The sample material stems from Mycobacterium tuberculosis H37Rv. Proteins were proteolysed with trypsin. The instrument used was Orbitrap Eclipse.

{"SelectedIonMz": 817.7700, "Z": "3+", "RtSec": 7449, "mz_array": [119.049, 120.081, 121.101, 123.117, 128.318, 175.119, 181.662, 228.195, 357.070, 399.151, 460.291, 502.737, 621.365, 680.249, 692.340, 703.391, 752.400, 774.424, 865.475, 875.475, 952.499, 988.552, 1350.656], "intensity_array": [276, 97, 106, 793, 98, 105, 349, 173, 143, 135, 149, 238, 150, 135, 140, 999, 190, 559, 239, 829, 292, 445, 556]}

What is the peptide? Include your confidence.
LPEPLAMLSPDEGLLTAGWATLR
Reliability: very high
Next best: -

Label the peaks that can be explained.
y6 = 703.39; y8 = 875.48; y7 = 774.42; b13 = 1350.66; y9 = 988.55; b9 = 952.50; b8 = 865.48; b7 = 752.40; b6 = 621.37; y4 = 460.29; internal-PDEG = 399.15; y1 = 175.12